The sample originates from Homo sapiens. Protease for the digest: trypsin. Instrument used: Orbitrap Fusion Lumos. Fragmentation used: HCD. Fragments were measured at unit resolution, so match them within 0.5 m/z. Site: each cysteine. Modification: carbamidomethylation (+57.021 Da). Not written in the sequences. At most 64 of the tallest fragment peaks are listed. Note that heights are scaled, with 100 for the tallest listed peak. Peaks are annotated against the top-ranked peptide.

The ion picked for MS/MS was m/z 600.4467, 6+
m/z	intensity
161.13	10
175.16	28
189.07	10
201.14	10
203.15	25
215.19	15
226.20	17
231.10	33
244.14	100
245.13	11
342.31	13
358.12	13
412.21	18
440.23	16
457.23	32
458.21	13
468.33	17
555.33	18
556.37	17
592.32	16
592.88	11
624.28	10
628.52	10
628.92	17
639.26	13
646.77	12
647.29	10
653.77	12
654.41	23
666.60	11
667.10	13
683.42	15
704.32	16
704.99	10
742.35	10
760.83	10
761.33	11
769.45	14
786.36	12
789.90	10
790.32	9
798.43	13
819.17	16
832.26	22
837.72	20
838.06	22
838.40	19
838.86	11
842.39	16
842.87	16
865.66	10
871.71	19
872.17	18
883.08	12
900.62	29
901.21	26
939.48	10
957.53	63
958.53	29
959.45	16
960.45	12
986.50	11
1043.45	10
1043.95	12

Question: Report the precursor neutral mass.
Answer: A neutral mass of 3596.637 Da follows from (m/z − 1.00728) × 6.

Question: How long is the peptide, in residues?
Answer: It contains 33 residues.

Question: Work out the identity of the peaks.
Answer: 175.16 -> y1+; 555.33 -> y4+; 683.42 -> y5+; 798.43 -> y6+; 1043.45 -> y17++; 457.23 -> b5+; 786.36 -> b8+; 986.50 -> b10+; 957.53 -> b20++; 440.23 -> b5-NH3+; 458.21 -> b5+ iso1

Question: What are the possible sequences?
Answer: VGGNEVTELSTGSSGHDSSLFEDKNDHDKHKDR
Estimated probability: 99%

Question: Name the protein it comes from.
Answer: Bromodomain-containing protein 7 (BRD7, Q9NPI1), residues 29 to 61.

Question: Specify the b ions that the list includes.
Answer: b5, b8, b10 and b20.

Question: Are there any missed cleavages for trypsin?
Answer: The missed-cleavage count is 3, with no cut after K24, K29 and K31.

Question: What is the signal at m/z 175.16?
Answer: m/z 175.16: y1+, the last residue (R), charge 1+.